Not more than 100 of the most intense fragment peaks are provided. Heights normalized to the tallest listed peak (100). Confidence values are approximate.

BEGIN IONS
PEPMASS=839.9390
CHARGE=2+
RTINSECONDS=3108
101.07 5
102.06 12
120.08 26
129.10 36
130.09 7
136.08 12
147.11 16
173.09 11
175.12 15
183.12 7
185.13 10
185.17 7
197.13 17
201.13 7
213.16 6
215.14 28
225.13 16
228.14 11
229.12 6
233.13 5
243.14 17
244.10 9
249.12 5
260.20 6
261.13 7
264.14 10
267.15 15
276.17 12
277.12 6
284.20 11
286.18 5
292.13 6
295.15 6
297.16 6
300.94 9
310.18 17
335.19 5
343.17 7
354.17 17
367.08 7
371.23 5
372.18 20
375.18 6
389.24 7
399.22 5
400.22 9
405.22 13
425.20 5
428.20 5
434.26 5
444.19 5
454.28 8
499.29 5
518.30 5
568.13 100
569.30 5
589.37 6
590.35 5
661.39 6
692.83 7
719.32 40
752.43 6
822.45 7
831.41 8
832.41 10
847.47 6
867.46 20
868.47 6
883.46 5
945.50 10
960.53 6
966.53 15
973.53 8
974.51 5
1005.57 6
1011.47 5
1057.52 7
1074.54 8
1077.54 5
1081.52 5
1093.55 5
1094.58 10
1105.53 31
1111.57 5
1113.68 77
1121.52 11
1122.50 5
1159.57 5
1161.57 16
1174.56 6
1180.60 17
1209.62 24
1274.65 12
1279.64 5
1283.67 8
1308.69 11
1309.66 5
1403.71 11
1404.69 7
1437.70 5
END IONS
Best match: FKEISELIPNMSDR
Chance of being right: 0.99
Modified residues: none
Molecular formula: C73H119N19O24S
Backbone bonds with an ion: 8 of 13
Organism: Brochothrix thermosphacta
Measured neutral mass: 1677.863 Da
Order not fixed by the main ion series: F1-K2, P9-D13
Matched peaks:
y6 719.32
Imm-F 120.08
y10 1161.57
y1 175.12
b3 405.22
b2 276.17
Imm-E 102.06
y11 1274.65
y12 1403.71
y7 832.41
y8 945.50
y9 1074.54
y9-NH3 1057.52
b7 847.47

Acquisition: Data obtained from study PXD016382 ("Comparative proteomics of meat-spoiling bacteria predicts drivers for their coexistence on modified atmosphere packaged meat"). Sample conditions: material: bacterial cells; medium: meat simulation medium; time: exponential growth phase. Digestion was done with trypsin. The instrument was Q Exactive HF-X, and the fragmentation method was HCD.